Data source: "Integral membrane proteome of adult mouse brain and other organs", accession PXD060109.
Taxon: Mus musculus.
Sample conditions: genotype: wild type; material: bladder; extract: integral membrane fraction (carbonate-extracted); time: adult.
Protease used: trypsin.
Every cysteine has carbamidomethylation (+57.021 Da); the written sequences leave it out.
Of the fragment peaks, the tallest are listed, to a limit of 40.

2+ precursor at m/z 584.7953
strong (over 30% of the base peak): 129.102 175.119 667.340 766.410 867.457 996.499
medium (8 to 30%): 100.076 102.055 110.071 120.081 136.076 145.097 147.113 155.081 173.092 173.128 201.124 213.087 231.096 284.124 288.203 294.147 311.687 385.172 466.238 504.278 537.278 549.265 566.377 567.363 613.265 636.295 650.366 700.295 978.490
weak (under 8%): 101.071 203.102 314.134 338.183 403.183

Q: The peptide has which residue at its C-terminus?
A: Arginine, R.

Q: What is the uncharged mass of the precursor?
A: 1167.576 Da, i.e. (m/z − 1.00728) × 2.

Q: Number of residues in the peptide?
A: 10 residues in total.

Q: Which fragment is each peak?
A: 175.119 is y1 +R | 288.203 is y2 +I | 504.278 is y4 +SE | 667.340 is y5 +Y | 766.410 is y6 +V | 867.457 is y7 +T | 996.499 is y8 +E | 173.092 is b2 +AT | 403.183 is b4 +ET | 978.490 is y8-H2O | 155.081 is b2-H2O | 284.124 is b3-H2O | 385.172 is b4-H2O | 145.097 is a2 | 173.128 is internal-TV-CO | 201.124 is internal-TV | 203.102 is internal-TE-CO | 213.087 is internal-TE-H2O | 231.096 is internal-TE | 102.055 is imm E | 136.076 is imm Y

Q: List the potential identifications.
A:
- ATETVYSEIR | secure

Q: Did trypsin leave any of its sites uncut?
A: Zero missed sites.

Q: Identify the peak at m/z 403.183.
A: The signal at m/z 403.183 corresponds to b4, namely the first 4 residues (ATET), charge 1+.

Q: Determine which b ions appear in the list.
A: b2 and b4.

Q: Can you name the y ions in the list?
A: y1, y2, y4, y5, y6, y7 and y8.